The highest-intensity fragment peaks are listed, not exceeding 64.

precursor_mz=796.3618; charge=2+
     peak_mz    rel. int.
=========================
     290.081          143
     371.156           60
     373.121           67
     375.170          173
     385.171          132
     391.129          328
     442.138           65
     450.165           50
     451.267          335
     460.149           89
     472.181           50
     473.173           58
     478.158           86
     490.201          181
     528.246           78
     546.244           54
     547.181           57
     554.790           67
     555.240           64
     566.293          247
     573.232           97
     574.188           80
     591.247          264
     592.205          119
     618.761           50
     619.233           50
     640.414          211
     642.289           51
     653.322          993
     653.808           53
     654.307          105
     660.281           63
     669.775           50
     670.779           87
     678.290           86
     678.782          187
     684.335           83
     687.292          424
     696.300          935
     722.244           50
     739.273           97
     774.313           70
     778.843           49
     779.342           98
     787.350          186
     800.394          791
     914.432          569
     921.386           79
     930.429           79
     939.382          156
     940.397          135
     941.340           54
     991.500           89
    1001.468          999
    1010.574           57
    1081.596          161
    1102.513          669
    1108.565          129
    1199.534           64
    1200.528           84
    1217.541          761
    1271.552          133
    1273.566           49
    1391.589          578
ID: SIC[Propionamide]DTSNFSDYIR - high
Mods: propionamide on C3
Formula: C67H102N18O25S
Theoretical neutral mass: 1590.6984 Da
Precursor mass error: +6.7 ppm
Intensity explained: 74%
Backbone bonds with an ion: 9 of 12
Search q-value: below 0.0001
From protein: Ubiquitin-like modifier-activating enzyme 1 (UBA1, P22314)
Location: 276-288
Observed mass: 1590.709 Da
Termini: one end was not made by the enzyme
Marked peaks: 1001.468 is y8+; 653.322 is y5+; 696.300 is y11++; 800.394 is y6+; 1217.541 is y10+; 1102.513 is y9+; 1391.589 is y11+; 914.432 is y7+; 687.292 is y11-H2O++; 451.267 is y3+; 391.129 is C[Propionamide]DT internal; 591.247 is b5+; 566.293 is y4+; 787.350 is p-H2O++; 490.201 is b4+; 375.170 is b3+; 939.382 is b8+; 290.081 is C[Propionamide]D internal; 573.232 is b5-H2O+; 478.158 is C[Propionamide]DTS internal; 1200.528 is y10-NH3+; 921.386 is b8-H2O+; 774.313 is b7-H2O+; 1199.534 is y10-H2O+; 472.181 is b4-H2O+

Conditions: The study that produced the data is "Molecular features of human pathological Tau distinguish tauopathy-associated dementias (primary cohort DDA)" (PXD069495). The specimen is from Homo sapiens. Protein cleavage by trypsin. What were the spectra measured on? timsTOF Pro.